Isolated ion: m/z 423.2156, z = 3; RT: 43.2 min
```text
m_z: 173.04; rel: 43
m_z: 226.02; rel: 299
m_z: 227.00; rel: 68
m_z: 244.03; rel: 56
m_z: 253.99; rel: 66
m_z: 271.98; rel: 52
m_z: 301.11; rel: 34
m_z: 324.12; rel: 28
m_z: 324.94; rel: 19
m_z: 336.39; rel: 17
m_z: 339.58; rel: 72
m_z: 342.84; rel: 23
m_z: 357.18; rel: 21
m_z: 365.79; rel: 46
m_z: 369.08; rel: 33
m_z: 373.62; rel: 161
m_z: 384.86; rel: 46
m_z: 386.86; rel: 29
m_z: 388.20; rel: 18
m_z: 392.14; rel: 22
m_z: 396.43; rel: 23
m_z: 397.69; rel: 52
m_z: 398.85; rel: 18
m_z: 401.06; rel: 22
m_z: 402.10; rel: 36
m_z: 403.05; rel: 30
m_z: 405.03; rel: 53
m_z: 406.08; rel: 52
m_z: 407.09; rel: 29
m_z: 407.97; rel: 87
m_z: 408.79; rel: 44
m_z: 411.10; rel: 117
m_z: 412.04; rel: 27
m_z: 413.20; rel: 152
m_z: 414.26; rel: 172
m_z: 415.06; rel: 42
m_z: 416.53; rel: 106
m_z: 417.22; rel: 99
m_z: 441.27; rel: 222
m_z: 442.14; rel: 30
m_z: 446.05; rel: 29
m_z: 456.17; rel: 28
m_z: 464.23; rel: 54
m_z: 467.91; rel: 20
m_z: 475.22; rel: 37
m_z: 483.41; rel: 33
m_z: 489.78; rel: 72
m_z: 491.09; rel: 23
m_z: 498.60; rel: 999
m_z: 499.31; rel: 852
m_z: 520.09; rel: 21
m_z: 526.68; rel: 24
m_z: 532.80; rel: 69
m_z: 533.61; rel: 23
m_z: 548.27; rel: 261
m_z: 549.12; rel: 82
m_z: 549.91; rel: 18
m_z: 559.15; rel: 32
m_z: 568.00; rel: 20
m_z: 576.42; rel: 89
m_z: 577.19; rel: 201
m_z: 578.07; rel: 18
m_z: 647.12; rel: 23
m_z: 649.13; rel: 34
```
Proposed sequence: DGVDSFAFKPGK (prob. 99%)
Molecular formula: C58H86N14O18; Calculated mass: 1266.6245 Da; Error: +0.4 ppm; Share of listed intensity explained: 37%; Bond coverage: 6 of 11; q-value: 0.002; Order not shown by the fragments: S5-A7, F8-K9, P10-K12
Interpreted peaks:
mz,ion
301.11,y3
576.42,y5
441.27,y8^2+
498.60,y9^2+
548.27,y10^2+
577.19,y11^2+
173.04,b2
411.10,b8-18^2+ or y4-18
417.22,prec-18^3+

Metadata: Digestion was done with trypsin. Dissociation method: CID. Expect fragment mass errors of up to 0.5 m/z.